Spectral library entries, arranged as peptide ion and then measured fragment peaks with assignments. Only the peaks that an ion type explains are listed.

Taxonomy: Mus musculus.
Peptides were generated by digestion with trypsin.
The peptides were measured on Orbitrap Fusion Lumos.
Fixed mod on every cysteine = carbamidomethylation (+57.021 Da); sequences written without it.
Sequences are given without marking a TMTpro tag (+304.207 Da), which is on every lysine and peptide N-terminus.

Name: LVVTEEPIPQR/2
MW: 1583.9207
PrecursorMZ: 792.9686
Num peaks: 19
158.0921 136 y1-NH3+
175.1185 825 y1+
286.1500 125 y2-NH3+
305.2137 768 tag ion
383.2031 803 y3-NH3+
390.3026 301 a1+
400.2295 321 y3+
418.2978 756 b1+
517.3664 493 b2+
610.3659 999 y5+
616.4340 217 b3+
721.3971 79 y6-H2O+
739.4087 333 y6+
846.5248 199 b5+
868.4534 92 y7+
969.4959 144 y8+
975.5658 283 b6+
1068.5664 175 y9+
1167.6344 371 y10+
ID confidence: 0.99

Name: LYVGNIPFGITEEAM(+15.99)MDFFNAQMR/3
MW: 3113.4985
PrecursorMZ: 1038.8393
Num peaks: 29
120.0803 251 imm(F)
136.0752 125 imm(Y)
158.0918 75 y1-NH3+
175.1184 308 y1+
211.1433 54 internal IP
213.0865 61 internal TE-H2O
217.1329 172 internal PF-CO
231.0968 65 internal TE
245.1278 124 internal PF
302.1491 423 internal PFG
305.2137 308 tag ion
306.1591 70 y2+
390.3027 221 a1+
418.2976 565 b1+
505.2543 51 y4+
581.3608 412 b2+
619.2961 105 y5+
680.4290 248 b3+
737.4502 171 b4+
766.3640 82 y6+
823.4988 172 a5+
851.4926 999 b5+
913.4321 161 y7+
936.5816 122 a6+
964.5769 607 b6+
1028.4592 234 y8+
1159.4987 152 y9+
1242.5397 134 y10-CH4SO+
1313.5725 123 y11-CH4SO+
ID confidence: 0.95

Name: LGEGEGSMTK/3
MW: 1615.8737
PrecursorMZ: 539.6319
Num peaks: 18
244.0924 51 internal GEG
305.2139 349 tag ion
390.3029 103 a1+
418.2979 390 b1+
447.3246 56 a2+
451.3193 999 y1+
475.3192 386 b2+
552.3668 858 y2+
576.3666 94 a3+
604.3615 470 b3+
661.3828 636 b4+
665.3976 48 y3-H2O+
683.4071 143 y3+
762.4306 88 a5+
790.4250 209 b5+
847.4458 258 b6+
916.4670 269 b7-H2O+
934.4784 187 b7+
ID confidence: 0.99

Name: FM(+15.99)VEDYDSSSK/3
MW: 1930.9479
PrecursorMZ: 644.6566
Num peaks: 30
120.0805 106 imm(F)
136.0755 682 imm(Y)
147.0761 37 internal SS-CO
157.0604 43 internal SS-H2O
175.0711 43 internal SS
185.0554 37 internal DS-H2O
201.1230 54 internal VE-CO
203.0658 43 internal DS
227.0659 51 internal ED-H2O
229.1179 59 internal VE
245.0764 49 internal ED
251.1024 264 internal DY-CO
279.0973 121 internal DY
305.2140 307 tag ion
344.1446 42 internal VED
424.2872 117 a1+
451.3193 660 y1+
452.2823 667 b1+
535.3195 213 b2-CH4SO+
538.3513 477 y2+
599.3173 999 b2+
625.3831 215 y3+
634.3870 94 b3-CH4SO+
670.3906 125 a3+
698.3857 300 b3+
712.4149 210 y4+
763.4299 158 b4-CH4SO+
827.4339 231 b4+
878.4562 378 b5-CH4SO+
942.4536 353 b5+
ID confidence: 0.99

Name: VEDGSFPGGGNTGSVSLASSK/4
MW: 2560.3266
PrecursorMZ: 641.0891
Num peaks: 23
120.0804 940 imm(F)
155.0811 80 internal PG
173.1281 129 internal SL-CO
201.1229 88 internal SL
212.1024 82 internal PGG
305.2140 431 tag ion
376.2875 157 a1+
383.1671 129 internal PGGGN
404.2821 378 b1+
451.3194 999 y1+
533.3243 200 b2+
538.3513 313 y2+
625.3832 379 y3+
648.3518 278 b3+
696.4205 206 y4+
705.3729 301 b4+
764.4097 272 a5+
774.3940 479 b5-H2O+
792.4045 587 b5+
896.5365 87 y6+
911.4775 177 a6+
921.4624 109 b6-H2O+
939.4727 188 b6+
ID confidence: 0.99